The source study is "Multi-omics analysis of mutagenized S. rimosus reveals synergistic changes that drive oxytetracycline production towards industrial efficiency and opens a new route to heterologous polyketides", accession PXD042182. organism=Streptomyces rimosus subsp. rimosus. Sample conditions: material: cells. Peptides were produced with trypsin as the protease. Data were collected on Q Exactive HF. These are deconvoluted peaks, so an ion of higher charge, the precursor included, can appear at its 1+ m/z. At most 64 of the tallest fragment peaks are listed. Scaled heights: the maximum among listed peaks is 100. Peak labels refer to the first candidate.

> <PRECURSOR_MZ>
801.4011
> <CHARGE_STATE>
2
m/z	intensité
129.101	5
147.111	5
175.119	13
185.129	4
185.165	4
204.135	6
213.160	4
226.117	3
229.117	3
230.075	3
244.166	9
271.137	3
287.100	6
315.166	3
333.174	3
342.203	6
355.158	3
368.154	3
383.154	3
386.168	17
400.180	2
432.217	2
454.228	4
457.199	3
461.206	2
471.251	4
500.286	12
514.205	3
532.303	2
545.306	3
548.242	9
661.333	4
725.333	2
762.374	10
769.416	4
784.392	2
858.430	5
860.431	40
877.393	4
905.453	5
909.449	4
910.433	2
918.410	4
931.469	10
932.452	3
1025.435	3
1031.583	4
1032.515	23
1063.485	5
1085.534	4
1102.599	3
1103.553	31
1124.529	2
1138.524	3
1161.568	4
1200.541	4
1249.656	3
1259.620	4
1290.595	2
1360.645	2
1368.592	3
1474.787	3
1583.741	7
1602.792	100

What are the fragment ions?
- 147.111: y1
- 860.431: y8
- 931.469: y9
- 1032.515: y10
- 1103.553: y11
- 271.137: b3
- 386.168: b4
- 1085.534: y11-H2O
- 368.154: b4-H2O
- 129.101: a2
- 287.100: internal GND
- 400.180: internal GNDI
- 514.205: internal PC[Carbamidomethyl]ANA

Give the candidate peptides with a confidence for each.
VGNDIATAPC[Carbamidomethyl]ANASLK (prob. 99%)

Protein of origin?
Penicillin-binding protein A (pbpA2, A0ABY3YZR8), residues 256 to 271.